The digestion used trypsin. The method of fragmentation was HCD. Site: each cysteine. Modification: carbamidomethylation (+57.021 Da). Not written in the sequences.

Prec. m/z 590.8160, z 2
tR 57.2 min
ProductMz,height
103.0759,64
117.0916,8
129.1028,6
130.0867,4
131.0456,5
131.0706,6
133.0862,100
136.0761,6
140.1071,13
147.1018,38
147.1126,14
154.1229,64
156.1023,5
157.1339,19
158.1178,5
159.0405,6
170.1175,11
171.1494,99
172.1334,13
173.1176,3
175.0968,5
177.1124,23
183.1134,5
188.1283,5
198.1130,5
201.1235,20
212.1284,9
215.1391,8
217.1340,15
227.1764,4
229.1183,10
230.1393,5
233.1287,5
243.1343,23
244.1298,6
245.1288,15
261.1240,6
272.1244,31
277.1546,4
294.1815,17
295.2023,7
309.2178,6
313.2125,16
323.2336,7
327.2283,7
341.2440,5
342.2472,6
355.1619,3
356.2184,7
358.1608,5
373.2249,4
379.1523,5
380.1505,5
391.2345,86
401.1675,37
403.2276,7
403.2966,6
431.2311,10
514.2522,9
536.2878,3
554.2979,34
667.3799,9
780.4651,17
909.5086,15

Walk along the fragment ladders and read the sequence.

The precursor is at m/z 590.8160, its charge is 2+, and its neutral mass is 1179.617 Da.

The y ladder begins at 19.018 (water plus a proton) and is read from the C-terminus:
y1 147.1126: +128.0948 = K
y2 294.1815: +147.0689 = F
y3 391.2345: +97.0530 = P
y4 554.2979: +163.0634 = Y
y5 667.3799: +113.0820 = L/I
y6 780.4651: +113.0852 = L/I
y7 909.5086: +129.0435 = E
MH+ exceeds the last y ion by 271.12, corresponding to a gap that may be D + R (this step gives no order)

Reading the b ions from the N-terminus, with a proton (1.007) as the start:
b1 159.0405: +158.0332 = D with the terminal +43.01
b2 272.1244: +113.0839 = L/I
b3 401.1675: +129.0431 = E
b4 514.2522: +113.0847 = L/I

[Carbamyl]-DLELLYPFK matches; calculated mass 1179.618 Da. The mass differences alone cannot distinguish L from I.

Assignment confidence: 0.90
Fragment annotation: 391.2345 (y3); 401.1675 (b3); 554.2979 (y4); 272.1244 (b2); 294.1815 (y2); 780.4651 (y6); 909.5086 (y7); 147.1126 (y1); 514.2522 (b4); 667.3799 (y5); 356.2184 (int. LEL); 136.0761 (immonium Y); 129.1028 (y1-18); 159.0405 (b1); 244.1298 (a2); 131.0456 (a1); 130.0867 (y1-17); 277.1546 (y2-17); 373.2249 (y3-18); 536.2878 (y4-18)